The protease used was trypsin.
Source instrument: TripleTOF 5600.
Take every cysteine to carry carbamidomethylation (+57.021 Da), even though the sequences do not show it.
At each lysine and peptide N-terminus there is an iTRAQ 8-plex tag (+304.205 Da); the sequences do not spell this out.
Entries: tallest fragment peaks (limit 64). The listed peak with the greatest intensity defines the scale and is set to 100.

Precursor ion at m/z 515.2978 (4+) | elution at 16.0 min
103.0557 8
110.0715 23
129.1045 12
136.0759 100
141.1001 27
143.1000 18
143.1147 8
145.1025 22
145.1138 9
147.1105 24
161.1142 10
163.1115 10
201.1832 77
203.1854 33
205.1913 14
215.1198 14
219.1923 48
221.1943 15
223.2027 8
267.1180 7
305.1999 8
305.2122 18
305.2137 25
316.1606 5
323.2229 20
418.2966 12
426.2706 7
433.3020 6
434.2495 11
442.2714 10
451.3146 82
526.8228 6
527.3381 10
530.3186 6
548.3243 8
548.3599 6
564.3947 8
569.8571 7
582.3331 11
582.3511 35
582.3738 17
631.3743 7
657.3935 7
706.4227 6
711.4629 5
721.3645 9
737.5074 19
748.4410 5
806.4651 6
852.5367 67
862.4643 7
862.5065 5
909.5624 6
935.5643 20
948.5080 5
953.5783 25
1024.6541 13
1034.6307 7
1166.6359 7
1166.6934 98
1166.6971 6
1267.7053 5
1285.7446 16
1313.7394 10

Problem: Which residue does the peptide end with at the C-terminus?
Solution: Residue: lysine (K).

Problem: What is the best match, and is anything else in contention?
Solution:
- KDTVNFYMK (prob. 0.99)

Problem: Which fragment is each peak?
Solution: imm. Y 136.0759, y1 451.3146, b2 852.5367, y2 582.3511, b3 953.5783, b3-H2O 935.5643, b1 737.5074, cleaved tag 305.2122, b6 1313.7394, b4-H2O 1034.6307, b6 2+ 657.3935, y1-H2O 433.3020, b4 2+ 526.8228, b5 1166.6971

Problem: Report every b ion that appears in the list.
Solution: b1, b2, b3, b4, b5 and b6.

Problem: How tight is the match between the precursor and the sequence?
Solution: Against the calculated m/z of 515.3010, the error is -6.1 ppm.